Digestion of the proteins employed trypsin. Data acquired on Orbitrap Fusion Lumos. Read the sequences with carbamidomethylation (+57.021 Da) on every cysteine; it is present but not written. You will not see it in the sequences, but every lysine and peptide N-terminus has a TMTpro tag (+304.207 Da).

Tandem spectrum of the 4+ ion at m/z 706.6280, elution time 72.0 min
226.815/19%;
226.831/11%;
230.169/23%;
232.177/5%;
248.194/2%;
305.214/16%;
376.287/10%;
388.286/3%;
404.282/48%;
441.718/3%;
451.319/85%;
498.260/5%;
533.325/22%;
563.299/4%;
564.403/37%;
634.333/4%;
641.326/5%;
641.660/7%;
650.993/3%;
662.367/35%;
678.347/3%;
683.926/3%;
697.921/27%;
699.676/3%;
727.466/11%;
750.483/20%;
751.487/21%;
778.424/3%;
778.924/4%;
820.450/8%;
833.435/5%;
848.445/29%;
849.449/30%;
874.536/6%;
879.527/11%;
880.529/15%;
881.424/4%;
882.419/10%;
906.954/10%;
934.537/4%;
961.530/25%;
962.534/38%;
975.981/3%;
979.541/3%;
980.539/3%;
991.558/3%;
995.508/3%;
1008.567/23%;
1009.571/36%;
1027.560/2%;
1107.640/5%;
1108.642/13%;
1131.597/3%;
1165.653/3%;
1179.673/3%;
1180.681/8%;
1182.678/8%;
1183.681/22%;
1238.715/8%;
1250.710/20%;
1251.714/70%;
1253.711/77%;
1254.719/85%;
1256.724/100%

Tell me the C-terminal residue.
Lysine, i.e. K.

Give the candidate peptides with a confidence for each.
EEAAQQVAHSLTGEGHFYIK
Estimated confidence: 99%
Other candidates: none

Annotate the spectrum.
451.319: y1
564.403: y2
727.466: y3
874.536: y4
778.424: y11++
563.299: b2
634.333: b3
833.435: b5
1131.597: b8
678.347: b10++
906.954: b15++
699.676: b17+++
305.214: whole tag
778.924: y11++ 13C

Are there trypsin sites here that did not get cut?
Zero missed sites.

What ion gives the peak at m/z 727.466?
Ion: y3. m/z: 727.466. Corresponds to the last 3 residues (YIK), charge 1+.

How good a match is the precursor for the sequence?
Since the calculated m/z is 706.6285, the error works out to -0.7 ppm.

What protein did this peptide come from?
3-oxoacyl-[acyl-carrier-protein] reductase (B9G79_09045, A0A1Z3N8A1), residues 43 to 62.